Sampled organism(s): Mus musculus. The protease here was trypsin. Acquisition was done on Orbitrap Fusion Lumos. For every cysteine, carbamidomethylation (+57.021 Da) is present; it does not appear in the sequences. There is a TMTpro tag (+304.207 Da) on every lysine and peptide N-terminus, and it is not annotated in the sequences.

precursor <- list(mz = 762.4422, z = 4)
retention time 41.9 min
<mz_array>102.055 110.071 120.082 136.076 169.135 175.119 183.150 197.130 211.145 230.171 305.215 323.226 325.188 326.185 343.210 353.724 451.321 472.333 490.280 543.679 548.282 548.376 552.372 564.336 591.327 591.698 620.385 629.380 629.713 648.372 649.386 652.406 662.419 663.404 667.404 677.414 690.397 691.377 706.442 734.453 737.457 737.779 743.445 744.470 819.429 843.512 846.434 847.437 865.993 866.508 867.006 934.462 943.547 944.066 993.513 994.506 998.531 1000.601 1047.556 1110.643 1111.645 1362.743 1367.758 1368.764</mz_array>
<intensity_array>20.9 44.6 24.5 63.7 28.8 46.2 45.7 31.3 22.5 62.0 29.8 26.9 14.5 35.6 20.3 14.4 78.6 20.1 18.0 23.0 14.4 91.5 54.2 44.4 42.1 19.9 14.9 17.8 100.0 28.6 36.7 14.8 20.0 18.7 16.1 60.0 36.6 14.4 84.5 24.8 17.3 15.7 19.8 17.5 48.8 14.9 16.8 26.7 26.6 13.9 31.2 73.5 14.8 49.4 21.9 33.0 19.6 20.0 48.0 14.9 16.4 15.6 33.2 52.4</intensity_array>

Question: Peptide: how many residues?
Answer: Peptide length = 20 residues.

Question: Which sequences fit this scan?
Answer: KKGSISDGSNILDEVTFPAR - 0.99

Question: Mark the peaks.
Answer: 629.713: b_10^3 | 934.462: y_8 | 944.066: b_10^2 | 819.429: y_7 | 1047.556: y_9 | 175.119: y_1 | 591.327: y_5 | 690.397: y_6 | 326.185: y_3-NH3 | 305.215: intact tag | 120.082: immonium F | 543.679: b_7^3 | 102.055: immonium E | 343.210: y_3 | 1000.601: b_11^2 | 591.698: b_9^3 | 743.445: b_13^3 | 490.280: y_4 | 667.404: b_11^3 | 843.512: b_8^2

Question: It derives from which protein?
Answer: Membrane protein MLC1 (Mlc1, Q8VHK5), residues 180 to 199.